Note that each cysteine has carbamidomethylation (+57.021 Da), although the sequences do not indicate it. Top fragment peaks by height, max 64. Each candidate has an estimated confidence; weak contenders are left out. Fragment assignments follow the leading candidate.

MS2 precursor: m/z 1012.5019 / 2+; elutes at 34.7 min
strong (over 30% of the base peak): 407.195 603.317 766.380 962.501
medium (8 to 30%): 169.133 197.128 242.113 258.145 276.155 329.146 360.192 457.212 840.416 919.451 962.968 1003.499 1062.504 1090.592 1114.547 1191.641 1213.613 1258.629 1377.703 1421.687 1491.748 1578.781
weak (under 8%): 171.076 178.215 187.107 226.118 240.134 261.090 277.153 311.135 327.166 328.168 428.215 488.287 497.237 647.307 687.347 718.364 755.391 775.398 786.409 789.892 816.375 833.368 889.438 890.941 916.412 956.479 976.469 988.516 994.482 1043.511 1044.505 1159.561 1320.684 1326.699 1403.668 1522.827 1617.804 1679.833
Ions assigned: 276.155 [y2 +EK], 407.195 [y3 +M], 603.317 [y5 +PV], 766.380 [y6 +Y], 962.501 [y8 +PV], 1090.592 [y9 +K], 1191.641 [y10 +T], 1320.684 [y11 +E], 1377.703 [y12 +G], 1491.748 [y13 +N], 1578.781 [y14 +S], 789.892 [y14(2+)], 1679.833 [y15 +T], 840.416 [y15(2+)], 890.941 [y16(2+) +T], 919.451 [y17(2+) +G], 962.968 [y18(2+) +S], 187.107 [b2 +VS], 833.368 [b9], 1062.504 [b11 +TK], 1159.561 [b12 +P], 1258.629 [b13 +V], 1421.687 [b14 +Y], 1617.804 [b16 +PV], 258.145 [y2-H2O], 226.118 [b3-H2O], 327.166 [b4-H2O], 428.215 [b5-H2O], 1403.668 [b14-H2O], 1003.499 [precursor-H2O(2+)], 169.133 [int(PV-CO)], 197.128 [int(PV)], 261.090 [int(ME)], 328.168 [int(PVM)], 360.192 [int(PVY)], 457.212 [int(PVME)], 488.287 [int(KPVY)]
Best candidate: VSGTTSNGETKPVYPVMEK [99%]
Modified residues: none | Formula: C87H142N22O31S | Calculated monoisotopic mass: 2022.9932 Da | Precursor error: -2.0 ppm | Intensity explained: 78% | Bonds covered: 16 of 18 | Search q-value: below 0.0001 | Species: Homo sapiens | Precursor neutral mass: 2022.989 Da | Stretches of unproven order: P15-V16, E18-K19
Further peaks fit a co-eluting peptide: STAQQELDGKPASPTPVIVASHTANKEEK (3+), giving 956.479 [y8], 1043.511 [y9], 1114.547 [y10], 1213.613 [y11], 1326.699 [y12], 1522.827 [y14]

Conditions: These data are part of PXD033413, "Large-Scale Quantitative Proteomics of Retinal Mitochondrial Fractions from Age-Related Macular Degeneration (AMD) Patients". Derived from Homo sapiens. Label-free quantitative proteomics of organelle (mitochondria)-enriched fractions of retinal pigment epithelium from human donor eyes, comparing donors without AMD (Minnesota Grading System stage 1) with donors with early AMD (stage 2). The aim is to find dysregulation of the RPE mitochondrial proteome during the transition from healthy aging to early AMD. The sample: material: retinal pigment epithelium, organelle-enriched fraction; clinical group: early AMD (Minnesota Grading System stage 2). The enzyme used for digestion was trypsin. MS used: Orbitrap Fusion Lumos.